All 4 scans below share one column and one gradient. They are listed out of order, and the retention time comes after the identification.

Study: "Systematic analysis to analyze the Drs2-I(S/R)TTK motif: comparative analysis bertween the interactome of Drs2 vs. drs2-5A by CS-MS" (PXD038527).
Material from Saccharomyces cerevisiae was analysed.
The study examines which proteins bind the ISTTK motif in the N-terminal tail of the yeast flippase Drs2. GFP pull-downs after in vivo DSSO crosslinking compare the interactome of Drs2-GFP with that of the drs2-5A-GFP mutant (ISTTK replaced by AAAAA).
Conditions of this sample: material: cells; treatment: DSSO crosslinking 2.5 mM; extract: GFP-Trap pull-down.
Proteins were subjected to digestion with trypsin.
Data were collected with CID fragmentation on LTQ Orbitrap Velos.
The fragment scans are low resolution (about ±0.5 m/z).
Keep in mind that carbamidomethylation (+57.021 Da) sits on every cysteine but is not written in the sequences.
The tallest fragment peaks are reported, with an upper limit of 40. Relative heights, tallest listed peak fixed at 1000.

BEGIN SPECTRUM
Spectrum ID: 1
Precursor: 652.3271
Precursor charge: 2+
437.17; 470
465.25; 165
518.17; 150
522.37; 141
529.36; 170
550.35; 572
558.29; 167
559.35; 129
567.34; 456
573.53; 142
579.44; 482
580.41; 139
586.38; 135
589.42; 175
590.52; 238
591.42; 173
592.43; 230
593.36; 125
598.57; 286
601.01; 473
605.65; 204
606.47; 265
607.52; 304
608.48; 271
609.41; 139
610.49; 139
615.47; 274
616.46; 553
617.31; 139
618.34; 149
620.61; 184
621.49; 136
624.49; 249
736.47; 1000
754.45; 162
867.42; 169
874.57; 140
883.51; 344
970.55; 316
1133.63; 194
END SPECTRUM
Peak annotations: 437.17 [y3], 550.35 [y4], 736.47 [y5], 883.51 [y6], 970.55 [y7], 1133.63 [y8], 567.34 [y8 2+], 754.45 [b6], 867.42 [b7]
Sequence: GIYSFWIFDR
Probability: 99%
RT: 68.5 min

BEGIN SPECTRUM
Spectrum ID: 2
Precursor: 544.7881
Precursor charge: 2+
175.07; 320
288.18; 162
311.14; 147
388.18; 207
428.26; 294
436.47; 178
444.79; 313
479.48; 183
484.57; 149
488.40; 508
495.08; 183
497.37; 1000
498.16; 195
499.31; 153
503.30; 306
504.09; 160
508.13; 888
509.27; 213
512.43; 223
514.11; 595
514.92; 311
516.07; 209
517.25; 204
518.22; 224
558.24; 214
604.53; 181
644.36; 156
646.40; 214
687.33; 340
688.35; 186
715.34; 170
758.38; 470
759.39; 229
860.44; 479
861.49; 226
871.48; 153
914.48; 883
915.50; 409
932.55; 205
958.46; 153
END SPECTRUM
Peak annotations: 175.07 [y1], 288.18 [y2], 644.36 [y6], 759.39 [y7], 860.44 [y8], 488.40 [y9 2+], 687.33 [b6], 914.48 [b9], 958.46 [y9-NH3], 688.35 [b6 13C], 861.49 [y8 13C], 915.50 [b9 13C]
Sequence: LDTDKNGGLR
Probability: 99%
RT: 26.1 min

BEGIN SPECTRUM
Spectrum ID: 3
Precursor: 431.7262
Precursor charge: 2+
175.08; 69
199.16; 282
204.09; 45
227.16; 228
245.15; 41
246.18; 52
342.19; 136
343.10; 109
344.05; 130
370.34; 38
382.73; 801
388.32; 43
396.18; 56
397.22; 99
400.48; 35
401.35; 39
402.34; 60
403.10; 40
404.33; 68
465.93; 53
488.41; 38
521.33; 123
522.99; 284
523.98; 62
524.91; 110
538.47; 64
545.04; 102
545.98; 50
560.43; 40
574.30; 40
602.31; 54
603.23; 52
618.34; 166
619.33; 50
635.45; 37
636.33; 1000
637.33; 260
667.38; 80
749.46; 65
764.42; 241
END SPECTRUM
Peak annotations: 175.08 [y1], 521.33 [y4], 636.33 [y5], 749.46 [y6], 227.16 [b2], 342.19 [b3], 574.30 [b5], 618.34 [y5-H2O], 199.16 [a2], 637.33 [y5 13C]
Sequence: LLDTMNR
Probability: 99%
RT: 31.0 min

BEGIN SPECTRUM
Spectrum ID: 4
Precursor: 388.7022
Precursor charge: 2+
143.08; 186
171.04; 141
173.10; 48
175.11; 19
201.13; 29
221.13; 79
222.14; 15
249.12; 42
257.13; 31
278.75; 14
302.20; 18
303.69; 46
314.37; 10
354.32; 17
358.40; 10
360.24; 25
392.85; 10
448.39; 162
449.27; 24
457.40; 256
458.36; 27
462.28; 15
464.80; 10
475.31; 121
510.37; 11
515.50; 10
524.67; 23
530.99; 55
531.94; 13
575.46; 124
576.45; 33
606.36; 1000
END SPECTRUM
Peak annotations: 360.24 [y3], 475.31 [y4], 606.36 [y5], 303.69 [y5 2+], 171.04 [b2], 143.08 [a2]
Sequence: GIMDNVK
Probability: 98%
RT: 32.2 min